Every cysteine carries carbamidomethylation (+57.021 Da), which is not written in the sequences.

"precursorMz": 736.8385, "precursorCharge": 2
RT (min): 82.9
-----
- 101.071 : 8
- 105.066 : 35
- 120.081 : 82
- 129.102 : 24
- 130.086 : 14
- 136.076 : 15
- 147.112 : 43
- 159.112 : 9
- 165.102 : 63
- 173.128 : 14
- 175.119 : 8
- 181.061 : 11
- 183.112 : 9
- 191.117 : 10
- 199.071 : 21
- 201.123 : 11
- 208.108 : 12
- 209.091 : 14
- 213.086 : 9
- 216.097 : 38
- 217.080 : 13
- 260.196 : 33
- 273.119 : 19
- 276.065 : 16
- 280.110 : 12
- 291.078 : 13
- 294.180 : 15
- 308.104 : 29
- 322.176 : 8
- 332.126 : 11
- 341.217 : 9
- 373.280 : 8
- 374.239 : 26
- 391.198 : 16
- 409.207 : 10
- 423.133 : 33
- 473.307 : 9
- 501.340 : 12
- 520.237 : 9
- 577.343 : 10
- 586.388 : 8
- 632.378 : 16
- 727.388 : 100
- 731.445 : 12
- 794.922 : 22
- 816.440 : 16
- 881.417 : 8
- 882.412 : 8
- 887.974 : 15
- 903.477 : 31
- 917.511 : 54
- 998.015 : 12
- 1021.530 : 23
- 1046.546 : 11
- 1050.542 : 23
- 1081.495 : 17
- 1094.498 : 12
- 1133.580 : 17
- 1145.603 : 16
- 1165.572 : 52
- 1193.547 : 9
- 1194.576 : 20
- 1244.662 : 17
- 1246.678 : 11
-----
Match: FCDFSN[+0.9840]DLVNLK
Confidence: 95%
Modifications: deamidation on N6
Chemical formula: C65H97N15O22S
Calculated mass: 1471.6653 Da
Matched intensity: 34%
Bonds covered: 9 of 11
Stretches of unproven order: F1-C2, N6-D7
Marked peaks:
ion	m/z
y1	147.112
y2	260.196
y3	374.239
y4	473.307
y5	586.388
y7	816.440
y8	903.477
y9	1050.542
y10	1165.572
b2	308.104
b3	423.133
y1-H2O	129.102
y1-NH3	130.086
a2	280.110
imm(F)	120.081

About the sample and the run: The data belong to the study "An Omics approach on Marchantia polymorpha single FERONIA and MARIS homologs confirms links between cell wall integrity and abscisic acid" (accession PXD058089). The material is from Marchantia polymorpha. Conditions of this sample: run type: fraction series; material: thallus with rhizoids; pooled conditions: Tak-1, Tak-2, Mpfer-1, Mpmri-1; extract: strong cation exchange fractionation; fraction: SCX fraction 6. Enzyme: trypsin. Peptides were fragmented with HCD and the spectra were recorded on Q Exactive Plus.